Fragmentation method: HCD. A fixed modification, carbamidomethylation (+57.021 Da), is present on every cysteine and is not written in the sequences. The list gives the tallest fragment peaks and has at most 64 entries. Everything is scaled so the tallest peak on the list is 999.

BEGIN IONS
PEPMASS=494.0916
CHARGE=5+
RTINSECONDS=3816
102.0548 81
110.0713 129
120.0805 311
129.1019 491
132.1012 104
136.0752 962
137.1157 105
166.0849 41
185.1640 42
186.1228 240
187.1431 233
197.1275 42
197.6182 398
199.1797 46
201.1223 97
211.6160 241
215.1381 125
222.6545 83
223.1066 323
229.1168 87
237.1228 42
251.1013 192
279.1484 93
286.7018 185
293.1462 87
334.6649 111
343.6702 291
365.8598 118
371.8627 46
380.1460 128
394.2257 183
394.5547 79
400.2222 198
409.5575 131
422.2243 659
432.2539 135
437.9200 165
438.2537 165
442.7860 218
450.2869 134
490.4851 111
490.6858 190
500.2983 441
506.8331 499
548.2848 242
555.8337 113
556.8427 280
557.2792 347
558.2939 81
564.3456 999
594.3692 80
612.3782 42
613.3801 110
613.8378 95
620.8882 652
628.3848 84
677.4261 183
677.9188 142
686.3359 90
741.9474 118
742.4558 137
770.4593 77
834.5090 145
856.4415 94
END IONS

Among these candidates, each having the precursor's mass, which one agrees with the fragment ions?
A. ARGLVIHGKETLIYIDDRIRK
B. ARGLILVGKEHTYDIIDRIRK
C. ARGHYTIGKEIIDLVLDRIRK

C, ARGHYTIGKEIIDLVLDRIRK.

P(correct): 0.99
Fragment assignments: imm. E (102.05); imm. H (110.07); y1-H2O (129.10); imm. Y (136.08); internal-GK (186.12); internal-TI-CO (187.14); internal-TI-H2O (197.13); internal-ID-CO (201.12); b4(2+) (211.62); internal-TI (215.14); internal-ID (229.12); y4(2+) (286.70); b5(2+) (293.15); b6-H2O(2+) (334.66); b6(2+) (343.67); b10(3+) (371.86); b11(3+) (409.56); b4 (422.22); y7(2+) (450.29); precursor-H2O(5+) (490.49); precursor-NH3(5+) (490.69); y8(2+) (506.83); b10-H2O(2+) (548.28); y9-NH3(2+) (555.83); y9(2+) (564.35); y15(3+) (594.37); y10-NH3(2+) (612.38); b11(2+) (613.84); y10(2+) (620.89); y11(2+) (677.43); b6 (686.34); y12(2+) (741.95); y12(2+) 13C (742.46); y14(2+) (834.51); b8 (856.44)